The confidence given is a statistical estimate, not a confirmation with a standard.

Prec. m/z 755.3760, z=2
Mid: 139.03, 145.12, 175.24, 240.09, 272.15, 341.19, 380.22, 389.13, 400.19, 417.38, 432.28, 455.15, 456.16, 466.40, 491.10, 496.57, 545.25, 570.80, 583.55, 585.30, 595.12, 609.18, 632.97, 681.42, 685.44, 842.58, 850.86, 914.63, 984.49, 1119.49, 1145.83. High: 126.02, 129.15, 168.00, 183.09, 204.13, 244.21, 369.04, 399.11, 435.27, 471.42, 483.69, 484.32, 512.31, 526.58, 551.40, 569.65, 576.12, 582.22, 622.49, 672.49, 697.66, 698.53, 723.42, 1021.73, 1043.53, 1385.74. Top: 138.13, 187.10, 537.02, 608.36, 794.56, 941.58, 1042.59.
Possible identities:
1) (-17.03)-QAGEVTFADAHRPK (prob. 99%)
Formula: C66H100N20O21
Error: +0.2 ppm
Intensity explained: 32%
Backbone bonds with an ion: 9 of 13
Protein: Serine/arginine-rich splicing factor 5 (Srsf5, O35326)
Location: 130-143
Species: Mus musculus
Residues the ladder does not order: Q1-A2, A10-R12, P13-K14
Ion assignments: y1-H2O at 129.15, b2 at 183.09, b3 at 240.09, y2 at 244.21, a4 at 341.19, b4 at 369.04, y8²⁺ at 471.42, y5 at 608.36, y5 iso1 at 609.18, y6 at 723.42, y7 at 794.56, y8 at 941.58, y9 at 1042.59, y9 iso1 at 1043.53

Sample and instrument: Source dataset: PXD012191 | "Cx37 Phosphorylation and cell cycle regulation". The sample under study is from Mus musculus. Conditions of this sample: strain: iRin37-WT (rat insulinoma cell line); material: cells, immunoprecipitated Cx37 gel band; genotype: doxycycline-inducible wild type Cx37; time: 24 h doxycycline induction; extract: Cx37 immunoprecipitation, in-gel trypsin digest. Acquisition instrument: Orbitrap Fusion Lumos. The fragment scans are low resolution (about ±0.5 m/z).